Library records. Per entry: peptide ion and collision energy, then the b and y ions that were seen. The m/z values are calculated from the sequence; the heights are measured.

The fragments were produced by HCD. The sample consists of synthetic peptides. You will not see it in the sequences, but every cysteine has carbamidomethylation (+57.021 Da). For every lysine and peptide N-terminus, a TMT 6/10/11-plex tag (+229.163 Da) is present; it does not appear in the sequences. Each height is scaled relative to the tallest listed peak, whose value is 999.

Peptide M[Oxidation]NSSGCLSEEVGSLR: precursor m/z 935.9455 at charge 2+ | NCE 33
175.12 969 "y(1)"
288.20 170 "y(2)"
375.24 90 "y(3)"
377.21 360 "b(1)"
432.26 390 "y(4)"
491.25 160 "b(2)"
531.32 999 "y(5)"
578.28 100 "b(3)"
660.37 599 "y(6)"
665.31 110 "b(4)"
722.33 90 "b(5)"
789.41 190 "y(7)"
876.44 430 "y(8)"
989.53 220 "y(9)"
995.45 150 "b(7)"
1082.48 60 "b(8)"
1149.56 60 "y(10)"
1206.58 310 "y(11)"
1211.52 80 "b(9)"
1293.61 310 "y(12)"
1340.57 140 "b(10)"
1380.64 240 "y(13)"
1439.63 40 "b(11)"
1494.69 290 "y(14)"

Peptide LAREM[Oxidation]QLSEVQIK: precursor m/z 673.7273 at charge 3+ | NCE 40
285.70 120 "b(3)++"
343.25 110 "b(1)"
350.22 100 "b(4)++"
376.28 999 "y(1)"
414.29 110 "b(2)"
423.74 50 "b(5)++"
487.77 60 "b(6)++"
489.36 679 "y(2)"
544.31 40 "b(7)++"
570.39 30 "b(3)"
587.83 40 "b(8)++"
617.42 609 "y(3)"
660.87 10 "y(9)++"
699.44 50 "b(4)"
701.88 60 "b(10)++"
716.49 370 "y(4)"
725.39 40 "y(10)++"
765.91 60 "b(11)++"
822.45 20 "b(12)++"
845.53 170 "y(5)"
932.56 320 "y(6)"
1045.65 70 "y(7)"
1173.70 40 "y(8)"
1303.69 40 "b(9)"
1402.76 10 "b(10)"
1449.78 20 "y(10)"
1530.81 10 "b(11)"
1643.90 70 "b(12)"

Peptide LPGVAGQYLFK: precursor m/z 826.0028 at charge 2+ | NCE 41
343.25 999 "b(1)"
376.28 529 "y(1)"
440.31 40 "b(2)"
497.33 200 "b(3)"
523.34 549 "y(2)"
596.40 170 "b(4)"
636.43 320 "y(3)"
654.88 10 "y(10)++"
667.43 80 "b(5)"
724.46 60 "b(6)"
799.49 250 "y(4)"
852.51 120 "b(7)"
927.55 50 "y(5)"
984.57 150 "y(6)"
1015.58 60 "b(8)"
1055.61 120 "y(7)"
1128.66 20 "b(9)"
1154.68 30 "y(8)"
1211.70 40 "y(9)"
1308.75 160 "y(10)"

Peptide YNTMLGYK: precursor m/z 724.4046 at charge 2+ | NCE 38
376.28 839 "y(1)"
393.23 609 "b(1)"
507.28 470 "b(2)"
539.34 340 "y(2)"
596.36 999 "y(3)"
608.32 629 "b(3)"
709.44 519 "y(4)"
739.36 739 "b(4)"
840.49 230 "y(5)"
852.45 420 "b(5)"
909.47 240 "b(6)"
941.53 170 "y(6)"
1055.58 200 "y(7)"
1072.53 100 "b(7)"

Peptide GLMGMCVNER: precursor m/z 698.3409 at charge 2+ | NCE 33
175.12 999 "y(1)"
287.19 410 "b(1)"
304.16 120 "y(2)"
400.28 569 "b(2)"
418.20 110 "y(3)"
517.27 120 "y(4)"
531.32 410 "b(3)"
588.34 320 "b(4)"
719.38 679 "b(5)"
808.34 110 "y(6)"
865.37 460 "y(7)"
879.41 649 "b(6)"
978.48 350 "b(7)"
996.41 470 "y(8)"
1092.52 250 "b(8)"
1109.49 140 "y(9)"
1221.56 440 "b(9)"

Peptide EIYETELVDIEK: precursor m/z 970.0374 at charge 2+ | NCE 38
359.21 999 "b(1)"
376.28 579 "y(1)"
472.30 569 "b(2)"
473.29 50 "y(6)++"
505.32 320 "y(2)"
618.40 599 "y(3)"
635.36 300 "b(3)"
733.43 360 "y(4)"
764.40 400 "b(4)"
832.50 180 "y(5)"
865.45 160 "b(5)"
945.58 130 "y(6)"
994.49 420 "b(6)"
1074.62 80 "y(7)"
1107.58 250 "b(7)"
1175.67 120 "y(8)"
1206.65 120 "b(8)"
1304.71 80 "y(9)"
1321.67 230 "b(9)"
1434.76 30 "b(10)"
1467.78 80 "y(10)"
1563.80 30 "b(11)"
1580.86 40 "y(11)"

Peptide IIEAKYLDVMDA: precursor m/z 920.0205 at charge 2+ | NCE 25
336.12 20 "y(3)"
343.25 150 "b(1)"
456.34 70 "b(2)"
585.38 90 "b(3)"
588.87 70 "b(6)++"
645.42 200 "b(7)++"
656.42 30 "b(4)"
702.93 859 "b(8)++"
752.46 490 "b(9)++"
817.98 440 "b(10)++"
875.50 999 "b(11)++"
1013.68 30 "b(5)"
1176.74 10 "b(6)"
1183.62 20 "y(8)"
1254.66 40 "y(9)"
1383.70 40 "y(10)"
1496.79 60 "y(11)"

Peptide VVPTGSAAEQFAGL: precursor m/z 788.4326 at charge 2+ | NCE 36
132.10 79 "y(1)"
189.12 158 "y(2)"
260.16 66 "y(3)"
329.24 342 "b(1)"
407.23 39 "y(4)"
428.31 999 "b(2)"
525.36 26 "b(3)"
626.41 158 "b(4)"
683.43 171 "b(5)"
770.46 408 "b(6)"
841.50 670 "b(7)"
912.54 552 "b(8)"
1041.58 421 "b(9)"
1169.64 237 "b(10)"